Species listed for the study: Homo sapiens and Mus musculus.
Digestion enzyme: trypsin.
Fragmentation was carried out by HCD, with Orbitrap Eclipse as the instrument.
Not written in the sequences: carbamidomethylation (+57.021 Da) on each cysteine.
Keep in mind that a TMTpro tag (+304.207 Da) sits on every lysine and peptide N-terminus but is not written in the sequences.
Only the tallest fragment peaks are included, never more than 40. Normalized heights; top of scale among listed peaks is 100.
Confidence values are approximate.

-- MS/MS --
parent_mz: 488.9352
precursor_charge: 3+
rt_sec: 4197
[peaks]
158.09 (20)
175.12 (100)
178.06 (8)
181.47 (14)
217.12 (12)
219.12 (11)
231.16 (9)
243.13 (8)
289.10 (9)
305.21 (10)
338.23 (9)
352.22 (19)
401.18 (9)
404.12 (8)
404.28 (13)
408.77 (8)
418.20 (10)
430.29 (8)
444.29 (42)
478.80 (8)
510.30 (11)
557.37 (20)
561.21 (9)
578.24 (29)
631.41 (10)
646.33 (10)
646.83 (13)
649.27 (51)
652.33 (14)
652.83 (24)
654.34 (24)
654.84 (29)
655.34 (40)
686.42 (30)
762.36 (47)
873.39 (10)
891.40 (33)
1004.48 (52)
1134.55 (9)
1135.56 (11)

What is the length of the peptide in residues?
It has 9 residues.

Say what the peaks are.
y1 175.12
y3 418.20
y4 578.24
y5 649.27
y6 762.36
y7 891.40
y8 1004.48
b1^2 231.16
b3^2 352.22
b4^2 408.77
b5^2 444.29
y1-NH3 158.09
y3-NH3 401.18
y4-NH3 561.21
y7-H2O 873.39
b2-NH3 557.37
b3-NH3 686.42
internal LE 243.13
internal CQ 289.10
internal CQD 404.12
cleaved tag 305.21

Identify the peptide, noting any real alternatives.
RLELACQDR
Reliability: confident

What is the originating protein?
BTB/POZ domain-containing protein 8 (Btbd8, D3YUB6, Mus musculus), residues 1002 to 1010.

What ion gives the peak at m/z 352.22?
The signal at m/z 352.22 corresponds to b3^2, namely the first 3 residues (RLE), charge 2+.

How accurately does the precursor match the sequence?
m/z calculated: 488.9353. Resulting error: -0.1 ppm.

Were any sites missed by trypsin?
Yes, 1: after R1.